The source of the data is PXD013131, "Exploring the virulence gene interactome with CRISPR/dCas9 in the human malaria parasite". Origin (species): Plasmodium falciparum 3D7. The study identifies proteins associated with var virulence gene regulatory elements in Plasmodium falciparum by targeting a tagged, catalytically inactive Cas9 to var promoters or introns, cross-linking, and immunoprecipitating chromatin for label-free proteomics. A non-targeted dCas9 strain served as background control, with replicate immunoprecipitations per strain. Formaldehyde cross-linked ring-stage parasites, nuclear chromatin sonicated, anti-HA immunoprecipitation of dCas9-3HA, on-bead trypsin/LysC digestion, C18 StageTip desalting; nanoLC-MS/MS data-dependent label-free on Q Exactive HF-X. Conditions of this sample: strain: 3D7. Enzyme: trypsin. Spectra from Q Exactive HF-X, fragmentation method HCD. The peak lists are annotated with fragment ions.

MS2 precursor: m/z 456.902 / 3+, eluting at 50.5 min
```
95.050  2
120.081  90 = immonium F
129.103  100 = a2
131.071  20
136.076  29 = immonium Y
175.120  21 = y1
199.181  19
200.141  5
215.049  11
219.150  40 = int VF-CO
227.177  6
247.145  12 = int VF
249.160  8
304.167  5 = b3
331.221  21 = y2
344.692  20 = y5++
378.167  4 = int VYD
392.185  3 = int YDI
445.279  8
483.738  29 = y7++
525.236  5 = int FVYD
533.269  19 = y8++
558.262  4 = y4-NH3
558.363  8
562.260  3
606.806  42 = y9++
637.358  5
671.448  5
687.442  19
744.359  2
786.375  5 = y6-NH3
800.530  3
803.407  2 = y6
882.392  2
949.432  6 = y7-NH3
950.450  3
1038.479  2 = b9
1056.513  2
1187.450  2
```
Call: GVFVYDIEDRR - confident, 99%
Bond coverage: 7 of 10
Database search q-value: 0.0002
Taxon: Plasmodium falciparum